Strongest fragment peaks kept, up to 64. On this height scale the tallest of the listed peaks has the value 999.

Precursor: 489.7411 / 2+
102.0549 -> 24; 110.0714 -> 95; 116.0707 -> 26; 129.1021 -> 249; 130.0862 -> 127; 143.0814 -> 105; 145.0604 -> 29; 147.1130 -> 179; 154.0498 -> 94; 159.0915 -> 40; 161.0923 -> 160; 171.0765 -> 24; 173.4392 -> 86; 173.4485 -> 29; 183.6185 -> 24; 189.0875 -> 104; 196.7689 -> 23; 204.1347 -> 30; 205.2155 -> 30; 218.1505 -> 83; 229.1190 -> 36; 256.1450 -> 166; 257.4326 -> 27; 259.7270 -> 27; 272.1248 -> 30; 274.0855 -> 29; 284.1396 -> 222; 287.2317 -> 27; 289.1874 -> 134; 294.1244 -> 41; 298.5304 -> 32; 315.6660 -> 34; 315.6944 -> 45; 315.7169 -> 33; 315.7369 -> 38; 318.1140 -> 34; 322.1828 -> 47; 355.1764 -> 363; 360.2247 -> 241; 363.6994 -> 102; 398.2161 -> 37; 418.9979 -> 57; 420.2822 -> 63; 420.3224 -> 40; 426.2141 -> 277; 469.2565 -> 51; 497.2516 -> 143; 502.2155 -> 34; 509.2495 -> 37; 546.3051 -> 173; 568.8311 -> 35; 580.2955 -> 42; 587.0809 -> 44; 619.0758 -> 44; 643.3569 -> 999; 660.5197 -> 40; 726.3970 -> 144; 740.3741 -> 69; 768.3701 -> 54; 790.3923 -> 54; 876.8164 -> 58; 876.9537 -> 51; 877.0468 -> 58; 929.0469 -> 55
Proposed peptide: TSM[Oxidation]PWAAAK, 99%
Chemical formula: C43H67N11O13S
Intensity explained: 71%
Cleavages seen: 7 of 8
Protein: Isoaspartyl peptidase/L-asparaginase (ASRGL1, Q7L266)
Organism: Homo sapiens
Explained peaks: 129.1021 (y1-H2O); 130.0862 (y1-NH3); 143.0814 (internal AA); 147.1130 (y1); 159.0915 (immonium W); 161.0923 (a2); 171.0765 (b2-H2O); 189.0875 (b2); 218.1505 (y2); 256.1450 (internal PW-CO); 272.1248 (b3-CH4SO); 284.1396 (internal PW); 289.1874 (y3); 318.1140 (b3-H2O); 322.1828 (y6++); 355.1764 (internal PWA); 360.2247 (y4); 426.2141 (internal PWAA); 497.2516 (internal PWAAA); 502.2155 (internal M[Oxidation]PWA); 546.3051 (y5); 643.3569 (y6); 726.3970 (y7-CH4SO); 768.3701 (b8-CH4SO); 790.3923 (y7)

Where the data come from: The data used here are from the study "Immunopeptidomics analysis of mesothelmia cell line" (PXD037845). Taxonomy: Homo sapiens. The experiment did not involve protease digestion of the sample. MS instrument: Orbitrap Fusion.